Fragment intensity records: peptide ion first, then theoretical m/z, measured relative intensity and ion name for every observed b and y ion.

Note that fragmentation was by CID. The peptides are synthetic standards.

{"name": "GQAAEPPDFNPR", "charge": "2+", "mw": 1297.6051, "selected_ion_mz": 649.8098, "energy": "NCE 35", "peakList": [[257.124, 0.030, "b3"], [272.172, 0.030, "y2"], [328.162, 0.030, "b4"], [386.215, 0.020, "y3"], [421.711, 0.100, "y7^2"], [457.204, 0.290, "b5"], [533.283, 0.020, "y4"], [557.270, 0.040, "y10^2"], [745.363, 0.020, "y6"], [842.416, 1.000, "y7"], [913.405, 0.020, "b9"], [971.458, 0.120, "y8"], [1027.448, 0.030, "b10"], [1042.495, 0.060, "y9"], [1113.532, 0.030, "y10"]]}

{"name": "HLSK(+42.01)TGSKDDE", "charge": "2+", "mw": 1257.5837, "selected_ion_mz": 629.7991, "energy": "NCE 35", "peakList": [[251.150, 0.460, "b2"], [263.087, 0.010, "y2"], [338.182, 0.030, "b3"], [378.114, 0.010, "y3"], [441.246, 0.010, "b8^2"], [498.759, 0.360, "b9^2"], [506.209, 0.080, "y4"], [508.288, 0.100, "b4"], [556.273, 1.000, "b10^2"], [561.270, 0.030, "y10^2"], [593.241, 0.050, "y5"], [609.336, 0.100, "b5"], [650.263, 0.130, "y6"], [666.357, 0.060, "b6"], [751.310, 0.170, "y7"], [753.389, 0.120, "b7"], [881.484, 0.100, "b8"], [921.416, 0.090, "y8"], [996.511, 0.030, "b9"], [1008.448, 0.890, "y9"], [1111.538, 0.010, "b10"], [1121.532, 0.150, "y10"]]}

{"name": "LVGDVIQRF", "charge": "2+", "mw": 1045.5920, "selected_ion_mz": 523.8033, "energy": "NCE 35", "peakList": [[166.086, 0.080, "y1"], [213.160, 0.190, "b2"], [270.181, 0.020, "b3"], [322.187, 0.090, "y2"], [385.208, 0.110, "b4"], [417.727, 0.050, "y7^2"], [441.264, 0.440, "b8^2"], [450.246, 0.210, "y3"], [467.261, 0.080, "y8^2"], [484.277, 0.190, "b5"], [563.330, 0.290, "y4"], [597.361, 0.100, "b6"], [662.398, 0.140, "y5"], [725.419, 0.060, "b7"], [777.425, 0.050, "y6"], [834.447, 1.000, "y7"], [881.520, 0.110, "b8"], [933.515, 0.020, "y8"]]}

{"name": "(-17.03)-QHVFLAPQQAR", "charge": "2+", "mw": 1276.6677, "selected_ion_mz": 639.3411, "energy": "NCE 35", "peakList": [[246.156, 0.010, "y2"], [249.098, 0.150, "b2"], [348.167, 0.220, "b3"], [374.215, 0.020, "y3"], [495.235, 0.470, "b4"], [502.273, 0.010, "y4"], [599.326, 1.000, "y5"], [608.319, 0.590, "b5"], [670.363, 0.820, "y6"], [679.356, 0.510, "b6"], [783.447, 0.310, "y7"], [904.468, 0.010, "b8"], [930.516, 0.270, "y8"], [1029.584, 0.060, "y9"], [1032.526, 0.020, "b9"], [1103.563, 0.020, "b10"]]}

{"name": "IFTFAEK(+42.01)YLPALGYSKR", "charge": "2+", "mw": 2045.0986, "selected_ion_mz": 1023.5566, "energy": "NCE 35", "peakList": [[390.246, 0.020, "y3"], [553.309, 0.020, "y4"], [578.308, 0.010, "b9^2"], [580.313, 0.010, "b5"], [610.331, 0.120, "y5"], [709.356, 0.020, "b6"], [723.415, 0.060, "y6"], [733.904, 0.020, "y12^2"], [769.422, 0.040, "y13^2"], [794.452, 0.050, "y7"], [842.956, 0.100, "y14^2"], [879.461, 0.070, "b7"], [891.505, 1.000, "y8"], [893.480, 0.210, "y15^2"], [967.015, 0.020, "y16^2"], [1004.589, 0.300, "y9"], [1042.524, 0.090, "b8"], [1155.609, 0.100, "b9"], [1167.652, 0.300, "y10"], [1323.698, 0.020, "b11"], [1337.758, 0.140, "y11"], [1436.782, 0.010, "b12"], [1466.800, 0.090, "y12"], [1537.837, 0.050, "y13"]]}

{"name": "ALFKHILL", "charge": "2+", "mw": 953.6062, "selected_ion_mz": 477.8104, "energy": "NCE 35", "peakList": [[185.128, 0.120, "b2"], [230.650, 0.010, "b4^2"], [245.186, 0.160, "y2"], [332.197, 0.030, "b3"], [355.721, 0.130, "b6^2"], [358.270, 0.020, "y3"], [385.750, 0.340, "y6^2"], [412.263, 1.000, "b7^2"], [442.292, 0.100, "y7^2"], [460.292, 0.420, "b4"], [495.329, 0.040, "y4"], [597.351, 0.060, "b5"], [623.424, 0.070, "y5"], [710.435, 0.400, "b6"], [770.492, 0.230, "y6"], [823.519, 0.080, "b7"]]}

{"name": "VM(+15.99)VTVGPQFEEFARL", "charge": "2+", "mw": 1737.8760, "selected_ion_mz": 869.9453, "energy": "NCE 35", "peakList": [[247.111, 0.020, "b2"], [288.203, 0.020, "y2"], [346.180, 0.050, "b3"], [359.240, 0.020, "y3"], [447.227, 0.060, "b4"], [506.309, 0.060, "y4"], [546.296, 0.090, "b5"], [597.301, 0.010, "y10^2"], [603.317, 0.030, "b6"], [635.351, 0.050, "y5"], [697.359, 0.020, "y12^2"], [746.893, 0.060, "y13^2"], [764.394, 0.050, "y6"], [804.398, 0.190, "b14^2"], [820.411, 0.050, "y14^2"], [828.428, 0.030, "b8"], [911.462, 0.050, "y7"], [975.497, 0.020, "b9"], [1104.539, 0.020, "b10"], [1136.573, 0.310, "y9"], [1193.595, 1.000, "y10"], [1233.582, 0.030, "b11"], [1292.663, 0.160, "y11"], [1380.650, 0.010, "b12"], [1393.711, 0.140, "y12"], [1451.688, 0.030, "b13"], [1492.779, 0.110, "y13"]]}

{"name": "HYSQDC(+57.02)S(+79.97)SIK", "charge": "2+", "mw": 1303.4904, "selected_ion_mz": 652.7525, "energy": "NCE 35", "peakList": [[260.197, 0.040, "y2"], [301.130, 0.890, "b2"], [316.127, 0.030, "b5^2"], [337.633, 0.020, "y5^2"], [347.229, 0.130, "y3"], [388.162, 0.040, "b3"], [396.142, 0.030, "b6^2"], [459.175, 0.070, "y7^2"], [502.691, 0.020, "y8^2"], [514.227, 0.120, "y4"], [516.220, 0.070, "b4"], [523.158, 0.100, "b8^2"], [579.700, 0.070, "b9^2"], [584.223, 1.000, "y9^2"], [631.247, 0.850, "b5"], [674.258, 0.210, "y5"], [789.285, 0.090, "y6"], [791.278, 0.040, "b6"], [917.343, 0.050, "y7"], [958.276, 0.030, "b7"], [1004.375, 0.900, "y8"], [1158.392, 0.130, "b9"], [1167.439, 0.210, "y9"]]}

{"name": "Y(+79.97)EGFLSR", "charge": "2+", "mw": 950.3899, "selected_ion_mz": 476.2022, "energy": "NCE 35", "peakList": [[175.119, 0.040, "y1"], [262.151, 0.250, "y2"], [354.687, 0.030, "y6^2"], [373.080, 0.690, "b2"], [375.235, 0.400, "y3"], [430.101, 0.060, "b3"], [522.303, 0.070, "y4"], [577.169, 0.180, "b4"], [579.325, 1.000, "y5"], [690.253, 0.170, "b5"], [708.367, 0.020, "y6"], [777.286, 0.030, "b6"]]}

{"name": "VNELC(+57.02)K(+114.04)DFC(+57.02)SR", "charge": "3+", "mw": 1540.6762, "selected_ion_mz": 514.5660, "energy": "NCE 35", "peakList": [[175.119, 0.050, "y1"], [214.119, 0.130, "b2"], [262.151, 0.060, "y2"], [285.129, 0.030, "y4^2"], [342.642, 0.030, "y5^2"], [343.161, 0.120, "b3"], [422.182, 0.340, "y3"], [429.711, 0.060, "b6^2"], [456.245, 0.140, "b4"], [463.711, 0.290, "y6^2"], [487.224, 0.200, "b7^2"], [543.726, 0.340, "y7^2"], [560.758, 0.030, "b8^2"], [569.250, 0.230, "y4"], [600.268, 0.580, "y8^2"], [616.276, 0.070, "b5"], [640.774, 0.010, "b9^2"], [664.790, 1.000, "y9^2"], [684.277, 0.220, "y5"], [721.811, 0.730, "y10^2"], [858.414, 0.010, "b6"]]}